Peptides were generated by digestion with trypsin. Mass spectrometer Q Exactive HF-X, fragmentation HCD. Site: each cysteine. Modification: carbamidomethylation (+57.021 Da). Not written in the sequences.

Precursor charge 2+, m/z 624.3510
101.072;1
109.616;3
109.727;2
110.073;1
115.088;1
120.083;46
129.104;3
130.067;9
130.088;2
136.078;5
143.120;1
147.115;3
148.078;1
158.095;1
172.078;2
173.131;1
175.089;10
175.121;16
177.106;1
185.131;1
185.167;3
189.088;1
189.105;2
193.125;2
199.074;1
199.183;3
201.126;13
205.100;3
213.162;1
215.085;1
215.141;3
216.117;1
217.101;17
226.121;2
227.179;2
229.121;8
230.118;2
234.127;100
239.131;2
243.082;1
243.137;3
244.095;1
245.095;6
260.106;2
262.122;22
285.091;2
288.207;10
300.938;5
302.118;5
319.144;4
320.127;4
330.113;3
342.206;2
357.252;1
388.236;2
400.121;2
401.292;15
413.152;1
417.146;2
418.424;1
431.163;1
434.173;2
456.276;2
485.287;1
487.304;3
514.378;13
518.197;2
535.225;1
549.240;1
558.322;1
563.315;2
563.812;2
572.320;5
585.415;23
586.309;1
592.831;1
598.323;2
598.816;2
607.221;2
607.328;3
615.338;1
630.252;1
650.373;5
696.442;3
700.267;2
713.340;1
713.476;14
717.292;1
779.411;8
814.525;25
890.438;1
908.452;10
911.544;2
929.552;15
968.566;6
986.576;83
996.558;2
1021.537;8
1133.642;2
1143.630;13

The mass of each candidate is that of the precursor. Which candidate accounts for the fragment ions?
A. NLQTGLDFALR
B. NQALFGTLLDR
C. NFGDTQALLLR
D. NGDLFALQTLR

C, that is, NFGDTQALLLR. Per candidate, the matched b and y ions number 3 for A, 2 for B, 14 for C and 3 for D.

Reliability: 99%
Annotated peaks:
* 234.127 = a2
* 986.576 = y9
* 120.083 = imm F
* 814.525 = y7
* 585.415 = y5
* 262.122 = b2
* 175.121 = y1
* 401.292 = y3
* 929.552 = y8
* 713.476 = y6
* 514.378 = y4
* 288.207 = y2
* 245.095 = b2-NH3
* 968.566 = y9-H2O
* 302.118 = b3-NH3
* 319.144 = b3
* 320.127 = internal-FGD
* 205.100 = internal-FG
* 199.183 = internal-LL-CO
* 434.173 = b4
* 227.179 = internal-LL
* 417.146 = b4-NH3
* 230.118 = internal-TQ
* 456.276 = y8-H2O++
* 1133.642 = y10
* 518.197 = b5-NH3
* 911.544 = y8-H2O
* 101.072 = imm Q
* 185.131 = internal-AL
* 558.322 = y10-H2O++
* 535.225 = b5
* 717.292 = b7-NH3
* 615.338 = prec-H2O++
* 177.106 = internal-FG-CO
* 158.095 = y1-NH3